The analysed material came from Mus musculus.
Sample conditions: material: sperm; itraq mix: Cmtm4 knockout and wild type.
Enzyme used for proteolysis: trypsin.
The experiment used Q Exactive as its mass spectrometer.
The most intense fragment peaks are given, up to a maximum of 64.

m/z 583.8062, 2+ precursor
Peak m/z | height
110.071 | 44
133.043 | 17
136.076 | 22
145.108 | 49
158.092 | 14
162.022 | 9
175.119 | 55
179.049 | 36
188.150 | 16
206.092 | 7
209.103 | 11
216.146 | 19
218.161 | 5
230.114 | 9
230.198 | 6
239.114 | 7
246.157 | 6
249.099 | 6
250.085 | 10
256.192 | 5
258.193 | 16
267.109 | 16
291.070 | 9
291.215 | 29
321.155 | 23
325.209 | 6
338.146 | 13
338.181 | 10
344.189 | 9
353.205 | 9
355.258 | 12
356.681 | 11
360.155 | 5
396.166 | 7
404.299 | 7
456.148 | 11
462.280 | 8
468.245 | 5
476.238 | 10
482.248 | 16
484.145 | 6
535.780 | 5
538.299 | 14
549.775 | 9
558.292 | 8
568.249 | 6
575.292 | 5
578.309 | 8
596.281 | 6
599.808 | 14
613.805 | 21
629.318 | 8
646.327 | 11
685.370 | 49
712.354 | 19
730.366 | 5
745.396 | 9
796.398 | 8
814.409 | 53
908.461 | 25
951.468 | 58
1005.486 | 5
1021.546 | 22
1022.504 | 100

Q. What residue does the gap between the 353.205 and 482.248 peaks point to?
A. gap=129.043; residue=glutamate (E); residue mass=129.043

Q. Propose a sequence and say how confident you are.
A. [iTRAQ4plex]-AHEFTVYR
Estimated probability: 0.99

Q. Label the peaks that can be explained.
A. imm. H at 110.07; imm. Y at 136.08; whole tag at 145.11; y1-NH3 at 158.09; y1 at 175.12; a1 at 188.15; b1 at 216.15; int. HE-CO at 239.11; int. HE-H2O at 249.10; int. HE at 267.11; y2-NH3 at 321.16; a2 at 325.21; y2 at 338.18; b2 at 353.21; b5-H2O++ at 356.68; y7++ at 476.24; b3 at 482.25; y4 at 538.30; precursor-NH3++ at 575.29; b4 at 629.32; y5 at 685.37; b5-H2O at 712.35; b5 at 730.37; y6-H2O at 796.40; y6 at 814.41; y7 at 951.47

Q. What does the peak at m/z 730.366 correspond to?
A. The signal at m/z 730.366 corresponds to b5, namely the first 5 residues (AHEFT), charge 1+.

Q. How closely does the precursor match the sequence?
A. Expected m/z 583.8074; deviation -2.0 ppm.